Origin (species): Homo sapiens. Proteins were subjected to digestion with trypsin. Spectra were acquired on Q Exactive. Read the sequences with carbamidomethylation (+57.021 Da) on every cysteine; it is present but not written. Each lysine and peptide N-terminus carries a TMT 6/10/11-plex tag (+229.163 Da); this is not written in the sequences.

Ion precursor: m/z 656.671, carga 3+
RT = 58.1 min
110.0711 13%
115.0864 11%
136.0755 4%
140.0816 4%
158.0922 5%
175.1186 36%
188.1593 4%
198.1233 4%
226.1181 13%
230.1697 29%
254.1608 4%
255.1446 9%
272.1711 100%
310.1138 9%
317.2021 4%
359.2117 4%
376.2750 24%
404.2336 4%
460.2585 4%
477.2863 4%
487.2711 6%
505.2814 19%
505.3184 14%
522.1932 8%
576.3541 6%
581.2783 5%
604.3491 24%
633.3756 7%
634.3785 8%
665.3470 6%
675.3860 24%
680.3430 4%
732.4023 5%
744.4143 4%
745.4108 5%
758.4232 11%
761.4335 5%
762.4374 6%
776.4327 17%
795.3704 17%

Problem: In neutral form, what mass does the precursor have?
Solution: The expression (m/z − 1.00728) × 3 evaluates to 1966.991 Da.

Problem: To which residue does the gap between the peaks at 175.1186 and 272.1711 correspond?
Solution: The gap is 97.0525, which matches proline (P), residue mass 97.0528.

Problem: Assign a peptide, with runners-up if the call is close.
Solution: SSTVATLQGTPDHGDPR
Reliability: 0.99
Alternative assignments: n/a

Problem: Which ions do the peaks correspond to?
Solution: 272.17: y2 | 175.12: y1 | 230.17: cleaved tag | 604.35: b4 | 675.39: b5 | 505.28: b3 | 776.43: b6 | 110.07: immonium H | 758.42: b6-H2O | 310.11: int. DHG | 255.14: y2-NH3 | 522.19: int. PDHGD | 576.35: a4 | 487.27: b3-H2O | 581.28: y5 | 158.09: y1-NH3 | 477.29: a3 | 404.23: b2 | 317.20: b1 | 254.16: y2-H2O

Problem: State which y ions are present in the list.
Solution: y1, y2 and y5.

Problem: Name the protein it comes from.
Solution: Mitotic interactor and substrate of PLK1 (MISP, Q8IVT2), residues 155 to 171.